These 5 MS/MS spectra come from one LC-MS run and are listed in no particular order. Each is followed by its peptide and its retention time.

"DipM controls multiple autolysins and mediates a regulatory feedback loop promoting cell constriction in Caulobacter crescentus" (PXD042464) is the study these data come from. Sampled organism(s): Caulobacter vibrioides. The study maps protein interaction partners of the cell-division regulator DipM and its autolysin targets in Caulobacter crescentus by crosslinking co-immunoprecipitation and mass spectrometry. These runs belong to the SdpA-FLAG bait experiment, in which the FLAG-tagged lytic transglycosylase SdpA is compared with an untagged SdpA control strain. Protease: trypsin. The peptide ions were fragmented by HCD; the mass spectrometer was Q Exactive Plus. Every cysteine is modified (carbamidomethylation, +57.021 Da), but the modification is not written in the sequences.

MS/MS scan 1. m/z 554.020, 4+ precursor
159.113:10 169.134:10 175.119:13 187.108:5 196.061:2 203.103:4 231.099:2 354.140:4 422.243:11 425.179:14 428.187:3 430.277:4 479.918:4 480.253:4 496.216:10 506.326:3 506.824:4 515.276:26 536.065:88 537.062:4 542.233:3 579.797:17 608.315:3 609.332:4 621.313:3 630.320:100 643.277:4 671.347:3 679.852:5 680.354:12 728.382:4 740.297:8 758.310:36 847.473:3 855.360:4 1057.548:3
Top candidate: DTHAAFDPVTEADRGAEAAIR
Est. probability: 0.99
Ions assigned: 175.119: y1, 203.103: internal TE-CO, 231.099: internal TE, 354.140: b3, 422.243: y8++, 425.179: b4, 428.187: b8++, 430.277: y4, 496.216: b5, 515.276: y10++, 579.797: y11++, 621.313: y12-H2O++, 630.320: y12++, 643.277: b6, 671.347: y13-NH3++, 679.852: y13++, 728.382: y14++, 740.297: b7-H2O, 758.310: b7, 855.360: b8
Elution time: 36.9 minutes

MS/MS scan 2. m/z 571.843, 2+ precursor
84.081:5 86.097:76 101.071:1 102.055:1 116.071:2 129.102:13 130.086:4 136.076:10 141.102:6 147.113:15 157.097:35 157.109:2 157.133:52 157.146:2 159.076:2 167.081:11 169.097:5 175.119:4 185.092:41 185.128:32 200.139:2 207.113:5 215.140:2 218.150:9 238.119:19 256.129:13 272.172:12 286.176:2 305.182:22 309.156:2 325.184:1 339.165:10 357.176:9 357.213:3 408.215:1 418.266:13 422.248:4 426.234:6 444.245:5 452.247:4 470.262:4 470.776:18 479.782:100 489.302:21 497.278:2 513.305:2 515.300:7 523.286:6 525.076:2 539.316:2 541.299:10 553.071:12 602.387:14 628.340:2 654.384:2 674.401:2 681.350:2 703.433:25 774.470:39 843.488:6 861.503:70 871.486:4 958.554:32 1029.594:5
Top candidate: IAPSATIAISAK
Est. probability: 0.99
Ions assigned: 84.081: Imm-K-NH3, 86.097: Imm-L/I, 129.102: y1-H2O, 130.086: y1-NH3, 141.102: internal AP-CO, 147.113: y1, 157.097: internal PS-CO, 157.133: a2, 159.076: internal SA, 167.081: internal PS-H2O, 169.097: internal AP, 185.092: internal PS, 185.128: b2, 200.139: y2-H2O, 215.140: internal TI, 218.150: y2, 238.119: internal APS-H2O, 256.129: internal APS, 286.176: internal ATI, 305.182: y3, 357.176: internal PSAT, 357.213: internal ATIA, 418.266: y4, 422.248: y9-H2O++, 470.262: internal PSATI, 470.776: y10-H2O++, 479.782: y10++, 489.302: y5, 513.305: a6, 515.300: y11++, 523.286: b6-H2O, 541.299: b6, 602.387: y6, 654.384: b7, 703.433: y7, 774.470: y8, 843.488: y9-H2O, 861.503: y9, 958.554: y10, 1029.594: y11
Elution time: 30.8 minutes

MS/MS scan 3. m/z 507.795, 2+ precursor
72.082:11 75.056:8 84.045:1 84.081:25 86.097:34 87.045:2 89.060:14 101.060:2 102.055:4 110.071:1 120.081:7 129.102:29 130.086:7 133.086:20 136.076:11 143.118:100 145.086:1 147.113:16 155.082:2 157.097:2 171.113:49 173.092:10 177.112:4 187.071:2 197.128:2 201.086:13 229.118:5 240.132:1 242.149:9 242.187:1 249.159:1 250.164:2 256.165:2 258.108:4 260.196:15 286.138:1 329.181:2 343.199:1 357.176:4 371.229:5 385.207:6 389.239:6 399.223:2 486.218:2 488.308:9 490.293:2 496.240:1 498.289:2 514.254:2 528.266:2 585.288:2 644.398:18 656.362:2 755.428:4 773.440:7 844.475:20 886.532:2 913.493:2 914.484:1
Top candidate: GIAEGVVEIK
Est. probability: 0.99
Ions assigned: 72.082: Imm-V, 84.045: Imm-E-H2O, 84.081: Imm-K-NH3, 86.097: Imm-L/I, 102.055: Imm-E, 129.102: y1-H2O, 130.086: y1-NH3, 143.118: a2, 147.113: y1, 157.097: internal GV, 171.113: b2, 173.092: internal AE-CO, 187.071: internal EG, 201.086: internal AE, 229.118: internal VE, 242.149: b3, 242.187: y2-H2O, 256.165: internal GVV, 258.108: internal AEG, 260.196: y2, 286.138: internal EGV, 357.176: internal AEGV, 371.229: y3-H2O, 385.207: internal EGVV, 389.239: y3, 488.308: y4, 644.398: y6, 755.428: y7-H2O, 773.440: y7, 844.475: y8
Elution time: 32.9 minutes

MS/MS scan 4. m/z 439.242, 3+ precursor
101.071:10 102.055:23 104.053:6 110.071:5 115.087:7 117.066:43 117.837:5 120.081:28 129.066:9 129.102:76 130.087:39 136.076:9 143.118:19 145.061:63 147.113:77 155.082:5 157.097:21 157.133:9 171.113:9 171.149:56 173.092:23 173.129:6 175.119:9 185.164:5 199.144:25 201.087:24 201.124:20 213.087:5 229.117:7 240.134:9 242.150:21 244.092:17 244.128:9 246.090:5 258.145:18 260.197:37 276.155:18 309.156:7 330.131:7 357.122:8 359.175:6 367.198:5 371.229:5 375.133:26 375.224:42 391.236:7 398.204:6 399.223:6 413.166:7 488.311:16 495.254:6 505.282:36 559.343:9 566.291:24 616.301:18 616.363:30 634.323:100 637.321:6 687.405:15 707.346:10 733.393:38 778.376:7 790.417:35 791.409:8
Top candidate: VVAEETAGAIVEK
Est. probability: 0.99
Ions assigned: 102.055: Imm-E, 129.102: y1-H2O, 130.087: y1-NH3, 147.113: y1, 171.149: a2, 199.144: b2, 242.150: internal GAI, 258.145: y2-H2O, 276.155: y2, 330.131: internal AEE, 371.229: a4, 375.224: y3, 399.223: b4, 488.311: y4, 559.343: y5, 616.363: y6, 687.405: y7
Further peaks fit a co-eluting peptide: SGVENMLK, 2+, precursor 439.23. Ions: 145.061: b2, 244.128: b3, 260.197: y2, 391.236: y3, 505.282: y4, 634.323: y5, 733.393: y6, 790.417: y7
Elution time: 24.4 minutes

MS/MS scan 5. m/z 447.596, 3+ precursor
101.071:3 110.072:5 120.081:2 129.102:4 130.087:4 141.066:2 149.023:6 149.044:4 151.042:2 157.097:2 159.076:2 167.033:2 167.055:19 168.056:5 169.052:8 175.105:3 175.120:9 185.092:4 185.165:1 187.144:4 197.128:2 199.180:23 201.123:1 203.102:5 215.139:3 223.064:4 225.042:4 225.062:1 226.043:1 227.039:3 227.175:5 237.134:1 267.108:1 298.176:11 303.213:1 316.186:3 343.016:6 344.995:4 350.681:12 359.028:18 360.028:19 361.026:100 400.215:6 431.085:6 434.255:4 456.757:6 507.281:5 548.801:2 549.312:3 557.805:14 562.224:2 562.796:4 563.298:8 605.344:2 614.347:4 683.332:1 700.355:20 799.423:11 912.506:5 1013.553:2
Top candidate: ILTTLVHEMKR
Est. probability: 0.99
Ions assigned: 110.072: Imm-H, 175.120: y1, 199.180: a2, 227.175: b2, 298.176: internal LTT-H2O, 303.213: y2, 316.186: internal LTT, 350.681: y5++, 400.215: y6++, 434.255: y3, 456.757: y7++, 507.281: y8++, 548.801: y9-H2O++, 557.805: y9++, 563.298: y4, 605.344: y10-H2O++, 614.347: y10++, 683.332: y5-NH3, 700.355: y5, 799.423: y6, 912.506: y7, 1013.553: y8
Elution time: 27.2 minutes